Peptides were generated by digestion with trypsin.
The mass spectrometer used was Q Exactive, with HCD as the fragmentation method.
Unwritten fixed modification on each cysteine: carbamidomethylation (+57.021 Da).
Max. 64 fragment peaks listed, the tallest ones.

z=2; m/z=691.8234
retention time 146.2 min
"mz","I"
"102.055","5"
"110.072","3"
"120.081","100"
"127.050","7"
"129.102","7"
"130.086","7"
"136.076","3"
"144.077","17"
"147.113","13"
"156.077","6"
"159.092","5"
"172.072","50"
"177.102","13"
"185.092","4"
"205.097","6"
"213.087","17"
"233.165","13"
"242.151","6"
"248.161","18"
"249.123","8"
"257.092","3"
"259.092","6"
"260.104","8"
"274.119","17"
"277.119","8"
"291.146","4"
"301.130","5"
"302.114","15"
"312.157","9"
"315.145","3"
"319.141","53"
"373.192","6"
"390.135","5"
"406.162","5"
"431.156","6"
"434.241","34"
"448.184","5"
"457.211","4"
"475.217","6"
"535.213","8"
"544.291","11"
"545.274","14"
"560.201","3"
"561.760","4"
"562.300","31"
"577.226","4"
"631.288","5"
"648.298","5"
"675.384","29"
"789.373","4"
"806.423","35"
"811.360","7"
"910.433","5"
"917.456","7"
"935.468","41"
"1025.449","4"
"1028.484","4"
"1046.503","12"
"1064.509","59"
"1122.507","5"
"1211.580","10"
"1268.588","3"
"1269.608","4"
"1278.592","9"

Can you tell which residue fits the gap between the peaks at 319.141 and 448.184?
Peak-to-peak difference 129.043; matches glutamate (E), residue mass 129.043.

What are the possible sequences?
NGFEEMIQWTK, probability 99%

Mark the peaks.
imm F	120.08
y8	1064.51
b3	319.14
b2	172.07
y7	935.47
y6	806.42
y3	434.24
y4	562.30
y5	675.38
y2	248.16
a2	144.08
b3-NH3	302.11
y4-NH3	545.27
internal GF-CO	177.10
y1	147.11
y8-H2O	1046.50
y4-H2O	544.29
y9	1211.58
internal FE-CO	249.12
internal FE	277.12
y7-H2O	917.46
y1-NH3	130.09
y1-H2O	129.10
internal MIQ	373.19
internal IQ	242.15
internal EE	259.09
b4-NH3	431.16
internal GF	205.10
internal FEE	406.16
imm E	102.06
internal EEM	390.14
imm W	159.09
b4	448.18
b3-H2O	301.13
b5	577.23
a3	291.15
internal QW	315.15
b5-NH3	560.20

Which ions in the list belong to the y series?
y1, y2, y3, y4, y5, y6, y7, y8 and y9.

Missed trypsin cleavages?
Missed cleavages: none.

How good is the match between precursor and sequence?
Referenced to the computed m/z of 691.8241, the error is -1.0 ppm.

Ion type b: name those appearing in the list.
b2, b3, b4 and b5.